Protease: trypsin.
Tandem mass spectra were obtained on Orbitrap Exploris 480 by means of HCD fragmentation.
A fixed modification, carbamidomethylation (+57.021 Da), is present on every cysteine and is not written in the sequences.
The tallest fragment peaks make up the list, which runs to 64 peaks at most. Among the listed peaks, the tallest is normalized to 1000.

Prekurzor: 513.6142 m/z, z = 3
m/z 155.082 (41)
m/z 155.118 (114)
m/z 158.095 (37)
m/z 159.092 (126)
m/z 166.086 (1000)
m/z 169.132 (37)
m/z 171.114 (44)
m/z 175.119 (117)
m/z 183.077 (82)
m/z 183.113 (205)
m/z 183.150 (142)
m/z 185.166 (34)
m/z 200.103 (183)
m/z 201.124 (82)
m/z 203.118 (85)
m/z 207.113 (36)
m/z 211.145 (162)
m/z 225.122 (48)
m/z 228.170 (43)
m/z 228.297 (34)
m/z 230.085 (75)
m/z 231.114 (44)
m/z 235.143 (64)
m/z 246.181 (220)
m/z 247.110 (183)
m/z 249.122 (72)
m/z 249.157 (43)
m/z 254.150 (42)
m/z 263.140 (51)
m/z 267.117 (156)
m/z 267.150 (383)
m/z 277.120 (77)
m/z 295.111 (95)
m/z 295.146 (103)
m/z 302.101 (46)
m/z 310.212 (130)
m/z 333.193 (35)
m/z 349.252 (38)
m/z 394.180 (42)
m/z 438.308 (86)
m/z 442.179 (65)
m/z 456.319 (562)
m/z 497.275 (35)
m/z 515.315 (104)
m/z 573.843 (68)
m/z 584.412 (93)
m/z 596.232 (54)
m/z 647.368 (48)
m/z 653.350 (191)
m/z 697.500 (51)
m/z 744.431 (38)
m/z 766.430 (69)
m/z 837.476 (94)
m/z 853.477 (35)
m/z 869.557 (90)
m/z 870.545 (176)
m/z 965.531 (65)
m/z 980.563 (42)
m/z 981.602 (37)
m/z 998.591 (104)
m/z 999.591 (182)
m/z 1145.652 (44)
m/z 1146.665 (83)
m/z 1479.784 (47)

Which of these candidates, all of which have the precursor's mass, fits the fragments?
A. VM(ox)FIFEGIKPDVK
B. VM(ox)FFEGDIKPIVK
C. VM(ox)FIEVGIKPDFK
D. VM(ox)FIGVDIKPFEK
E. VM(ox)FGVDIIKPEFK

B, namely VM(ox)FFEGDIKPIVK.

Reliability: confident
Peak assignments:
246.181: y2
456.319: y4
584.412: y5
697.500: y6
349.252: y6++
869.557: y8
998.591: y9
1145.652: y10
247.110: b2
394.180: b3
228.170: y2-H2O
438.308: y4-H2O
183.113: b2-CH4SO
302.101: internal EGD
310.212: internal PIV
442.179: internal M(ox)FF